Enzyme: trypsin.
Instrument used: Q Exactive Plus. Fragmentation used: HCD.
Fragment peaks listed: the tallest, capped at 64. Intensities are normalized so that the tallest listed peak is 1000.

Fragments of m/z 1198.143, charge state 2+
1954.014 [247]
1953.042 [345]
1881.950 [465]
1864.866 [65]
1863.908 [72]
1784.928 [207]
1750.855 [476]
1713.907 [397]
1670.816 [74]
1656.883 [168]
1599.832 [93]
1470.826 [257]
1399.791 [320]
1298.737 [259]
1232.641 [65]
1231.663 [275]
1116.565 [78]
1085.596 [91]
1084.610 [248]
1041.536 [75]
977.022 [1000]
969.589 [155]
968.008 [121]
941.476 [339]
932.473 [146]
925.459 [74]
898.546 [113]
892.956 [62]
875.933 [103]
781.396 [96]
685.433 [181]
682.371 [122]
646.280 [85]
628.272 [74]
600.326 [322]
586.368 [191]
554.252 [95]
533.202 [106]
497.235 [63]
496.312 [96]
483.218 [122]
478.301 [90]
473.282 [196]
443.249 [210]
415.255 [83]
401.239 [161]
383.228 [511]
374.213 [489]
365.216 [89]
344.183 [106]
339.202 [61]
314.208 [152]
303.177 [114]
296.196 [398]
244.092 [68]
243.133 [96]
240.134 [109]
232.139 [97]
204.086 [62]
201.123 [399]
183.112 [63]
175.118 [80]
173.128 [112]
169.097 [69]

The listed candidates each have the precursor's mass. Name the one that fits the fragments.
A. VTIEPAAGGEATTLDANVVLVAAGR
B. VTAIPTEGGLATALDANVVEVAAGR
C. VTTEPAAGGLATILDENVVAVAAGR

A, that is, VTIEPAAGGEATTLDANVVLVAAGR. Match counts for b and y ions: 24 for A, 6 for B and 6 for C.

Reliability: 99%
Annotated peaks:
977.02	y21²⁺
374.21	y4
201.12	b2
296.20	b3-H2O
1713.91	y18
1953.04	y21
1399.79	y14
1298.74	y13
1470.83	y15
1084.61	y11
443.25	b4
1784.93	y19
473.28	y5
586.37	y6
685.43	y7
1656.88	y17
969.59	y10
314.21	b3
682.37	b7
483.22	int(PAAGGE)
968.01	y21-H2O²⁺
303.18	y3
898.55	y9
173.13	a2
240.13	int(PAA)
344.18	int(TIE)
232.14	y2
243.13	int(IE)
415.26	a4
175.12	y1
1041.54	y22²⁺
925.46	b10
169.10	int(PA)
244.09	int(GGE)
183.11	b2-H2O